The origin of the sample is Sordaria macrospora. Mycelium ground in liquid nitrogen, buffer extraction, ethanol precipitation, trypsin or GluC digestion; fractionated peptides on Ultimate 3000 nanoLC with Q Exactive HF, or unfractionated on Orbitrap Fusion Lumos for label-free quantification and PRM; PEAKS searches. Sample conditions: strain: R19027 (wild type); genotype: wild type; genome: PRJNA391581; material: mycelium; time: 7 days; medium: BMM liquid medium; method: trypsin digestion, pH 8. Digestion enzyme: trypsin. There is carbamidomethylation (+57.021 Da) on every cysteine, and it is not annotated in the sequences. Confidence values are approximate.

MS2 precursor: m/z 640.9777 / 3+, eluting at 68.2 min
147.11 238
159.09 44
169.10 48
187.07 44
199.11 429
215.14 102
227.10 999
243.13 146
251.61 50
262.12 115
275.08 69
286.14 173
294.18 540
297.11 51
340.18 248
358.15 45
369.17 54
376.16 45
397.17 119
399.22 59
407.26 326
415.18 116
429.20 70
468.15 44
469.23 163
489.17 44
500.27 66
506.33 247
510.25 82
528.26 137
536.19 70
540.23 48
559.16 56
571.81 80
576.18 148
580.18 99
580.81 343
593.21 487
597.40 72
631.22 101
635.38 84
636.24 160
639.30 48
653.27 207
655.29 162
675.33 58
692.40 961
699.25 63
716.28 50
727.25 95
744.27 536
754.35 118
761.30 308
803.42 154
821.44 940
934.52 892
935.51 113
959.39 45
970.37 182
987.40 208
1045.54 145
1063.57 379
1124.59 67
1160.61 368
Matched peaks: 147.11: y1+, 294.18: y2+, 407.26: y3+, 506.33: y4+, 635.38: y5+, 692.40: y6+, 821.44: y7+, 934.52: y8+, 1063.57: y9+, 1160.61: y10+, 580.81: y10++, 262.12: b2+, 376.16: b3+, 536.19: b4+, 593.21: b5+, 761.30: b7+, 987.40: b9+, 803.42: y7-H2O+, 571.81: y10-H2O++, 358.15: b3-H2O+, 576.18: b5-NH3+, 744.27: b7-NH3+, 970.37: b9-NH3+, 169.10: internal PA, 187.07: internal EG, 199.11: internal PE-CO, 215.14: internal EL-CO, 227.10: internal PE, 243.13: internal EL, 275.08: internal NC, 286.14: internal GEV, 340.18: internal PEL, 399.22: internal GEVL, 415.18: internal EGEV, 429.20: internal ELEG, 469.23: internal PELE, 655.29: internal PELEGE
Call: FNNCGPAPELEGEVLFK [0.99]
Modified residues: only the fixed ones; Chemical formula: C86H129N21O27S; Explained intensity: 82%; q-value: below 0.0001; Organism: Sordaria macrospora; Order not shown by the fragments: F1-N2, P6-A7